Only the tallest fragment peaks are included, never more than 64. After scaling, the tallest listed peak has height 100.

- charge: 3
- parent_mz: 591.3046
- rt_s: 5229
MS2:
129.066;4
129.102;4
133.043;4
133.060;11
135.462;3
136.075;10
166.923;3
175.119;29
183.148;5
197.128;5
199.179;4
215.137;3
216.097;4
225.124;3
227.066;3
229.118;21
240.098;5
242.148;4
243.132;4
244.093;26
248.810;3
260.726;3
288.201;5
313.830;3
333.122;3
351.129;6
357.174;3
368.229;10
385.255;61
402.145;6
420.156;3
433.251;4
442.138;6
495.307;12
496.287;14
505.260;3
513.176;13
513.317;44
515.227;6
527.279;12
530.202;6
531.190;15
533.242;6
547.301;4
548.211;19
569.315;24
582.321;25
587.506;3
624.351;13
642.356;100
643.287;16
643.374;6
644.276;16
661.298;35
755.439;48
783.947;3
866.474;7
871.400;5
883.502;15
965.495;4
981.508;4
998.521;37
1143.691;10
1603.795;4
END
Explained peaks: imm. C(cam) 133.04; y1 175.12; internal LE-28 215.14; b2 216.10; internal LE-18 225.12; internal ID 229.12; internal QL 242.15; internal LE 243.13; internal DQ 244.09; y2 288.20; internal C[+57.0215]TA 333.12; internal IDQ 357.17; y3-17 368.23; y3 385.26; internal SC[+57.0215]TA 420.16; y7-18(2+) 433.25; y4-17 496.29; y4 513.32; b5-18 530.20; b5-17 531.19; y9-18(2+) 547.30; b5 548.21; y5-18 624.35; y5 642.36; b6-18 643.29; b6-17 644.28; b6 661.30; y6 755.44; y7-17 866.47; b8-18 871.40; y7 883.50; y8-17 981.51; y8 998.52
First choice: QSC[+57.0215]TALIDQLEQPIR (confidence 0.99)
Mods: carbamidomethylation on C3; Elemental formula: C74H126N22O26S; Error: -0.8 ppm; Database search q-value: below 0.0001; From protein: Succinate dehydrogenase iron-sulfur subunit (sdhB, P08066); Residues: 82-96; Protein's organism: Bacillus subtilis; Neutral mass: 1770.892 Da; Order taken from the database: Q1-S2, C3-A5

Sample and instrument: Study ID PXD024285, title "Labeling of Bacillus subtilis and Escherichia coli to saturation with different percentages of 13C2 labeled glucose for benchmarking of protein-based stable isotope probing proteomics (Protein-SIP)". Species in the dataset: Escherichia coli and Bacillus subtilis subsp. subtilis 6051-HGW. The digesting enzyme was trypsin. Setup: Q Exactive Plus, HCD.